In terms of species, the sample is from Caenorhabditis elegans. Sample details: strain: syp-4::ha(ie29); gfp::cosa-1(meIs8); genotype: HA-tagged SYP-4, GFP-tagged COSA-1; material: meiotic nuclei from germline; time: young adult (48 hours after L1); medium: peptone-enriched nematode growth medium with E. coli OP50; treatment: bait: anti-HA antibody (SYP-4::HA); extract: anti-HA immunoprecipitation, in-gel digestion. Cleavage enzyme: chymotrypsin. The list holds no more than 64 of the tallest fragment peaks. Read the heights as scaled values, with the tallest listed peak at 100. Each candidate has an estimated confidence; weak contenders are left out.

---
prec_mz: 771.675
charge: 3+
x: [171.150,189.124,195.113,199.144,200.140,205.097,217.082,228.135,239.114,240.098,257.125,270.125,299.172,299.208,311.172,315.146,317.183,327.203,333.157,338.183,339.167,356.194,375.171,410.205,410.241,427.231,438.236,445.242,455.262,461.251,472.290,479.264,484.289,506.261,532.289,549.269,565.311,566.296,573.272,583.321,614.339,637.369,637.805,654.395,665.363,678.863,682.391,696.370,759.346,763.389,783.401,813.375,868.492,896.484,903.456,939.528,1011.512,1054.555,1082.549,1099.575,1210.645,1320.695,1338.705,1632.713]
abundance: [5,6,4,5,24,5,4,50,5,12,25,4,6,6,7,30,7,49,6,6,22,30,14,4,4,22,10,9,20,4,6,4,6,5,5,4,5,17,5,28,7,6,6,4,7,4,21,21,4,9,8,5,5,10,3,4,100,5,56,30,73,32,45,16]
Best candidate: ARTEKTSEQQDENDFTDADL [50%]
Measured neutral mass: 2312.003 Da
Peak labels:
1632.713,b14
637.805,b11^2
759.346,b13^2
903.456,b8